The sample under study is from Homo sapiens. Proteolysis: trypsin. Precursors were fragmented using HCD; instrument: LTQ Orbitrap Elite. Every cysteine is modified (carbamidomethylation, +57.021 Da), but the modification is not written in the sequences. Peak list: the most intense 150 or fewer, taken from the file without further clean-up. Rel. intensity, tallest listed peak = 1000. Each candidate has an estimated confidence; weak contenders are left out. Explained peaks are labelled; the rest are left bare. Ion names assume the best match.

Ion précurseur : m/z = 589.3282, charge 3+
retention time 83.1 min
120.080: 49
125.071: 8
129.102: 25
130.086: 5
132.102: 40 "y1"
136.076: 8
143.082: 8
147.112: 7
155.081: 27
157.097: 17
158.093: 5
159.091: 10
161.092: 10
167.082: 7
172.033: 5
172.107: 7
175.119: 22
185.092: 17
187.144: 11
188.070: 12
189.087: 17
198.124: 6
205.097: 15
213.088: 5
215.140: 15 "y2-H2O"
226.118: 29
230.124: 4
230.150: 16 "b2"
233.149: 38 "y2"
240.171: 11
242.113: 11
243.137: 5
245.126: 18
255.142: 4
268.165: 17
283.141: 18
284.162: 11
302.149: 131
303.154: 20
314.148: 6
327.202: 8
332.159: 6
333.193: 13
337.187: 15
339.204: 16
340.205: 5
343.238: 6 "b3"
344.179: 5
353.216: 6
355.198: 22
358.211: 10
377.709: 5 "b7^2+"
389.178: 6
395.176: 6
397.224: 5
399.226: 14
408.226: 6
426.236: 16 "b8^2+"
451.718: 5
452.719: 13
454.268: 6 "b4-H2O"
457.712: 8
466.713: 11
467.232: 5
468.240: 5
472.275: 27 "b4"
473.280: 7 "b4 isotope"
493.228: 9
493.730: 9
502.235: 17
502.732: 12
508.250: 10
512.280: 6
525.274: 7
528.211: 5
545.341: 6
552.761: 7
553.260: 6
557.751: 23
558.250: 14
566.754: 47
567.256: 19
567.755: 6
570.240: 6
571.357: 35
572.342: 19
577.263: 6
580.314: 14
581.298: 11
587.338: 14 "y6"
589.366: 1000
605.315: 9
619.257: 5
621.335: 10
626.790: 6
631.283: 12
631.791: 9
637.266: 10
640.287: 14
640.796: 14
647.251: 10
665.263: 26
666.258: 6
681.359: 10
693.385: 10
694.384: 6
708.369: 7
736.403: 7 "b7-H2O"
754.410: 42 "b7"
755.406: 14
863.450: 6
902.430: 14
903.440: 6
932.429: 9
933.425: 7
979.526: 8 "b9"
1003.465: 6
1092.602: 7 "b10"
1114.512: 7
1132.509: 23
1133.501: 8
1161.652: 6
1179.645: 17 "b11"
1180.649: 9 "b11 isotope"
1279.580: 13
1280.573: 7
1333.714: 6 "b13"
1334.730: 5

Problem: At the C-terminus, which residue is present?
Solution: L/I, leucine or isoleucine.

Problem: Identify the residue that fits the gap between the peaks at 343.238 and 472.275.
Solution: The difference is 129.037, which corresponds to glutamate (E), residue mass 129.043.

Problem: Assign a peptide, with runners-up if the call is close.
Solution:
1. TKLEPGQPQLSPGISTI 0.99